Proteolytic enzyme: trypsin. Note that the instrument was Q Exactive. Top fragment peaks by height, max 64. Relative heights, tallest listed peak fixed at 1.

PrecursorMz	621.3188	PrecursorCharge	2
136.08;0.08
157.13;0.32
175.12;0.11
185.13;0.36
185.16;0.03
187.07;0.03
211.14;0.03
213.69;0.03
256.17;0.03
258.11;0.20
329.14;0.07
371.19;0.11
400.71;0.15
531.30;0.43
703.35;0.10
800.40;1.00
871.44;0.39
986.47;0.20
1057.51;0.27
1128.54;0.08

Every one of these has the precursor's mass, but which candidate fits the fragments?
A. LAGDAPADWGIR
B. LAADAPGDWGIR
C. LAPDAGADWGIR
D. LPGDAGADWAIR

B, which is LAADAPGDWGIR. Matched b and y ions stand at 5 for A, 12 for B, 5 for C and 3 for D.

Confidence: 0.99
Fragment ions:
157.13  a2
175.12  y1
185.13  b2
187.07  int. AD
256.17  b3
258.11  int. AAD
329.14  int. AADA
371.19  b4
400.71  y7(2+)
531.30  y4
703.35  y6
800.40  y7
871.44  y8
986.47  y9
1057.51  y10
1128.54  y11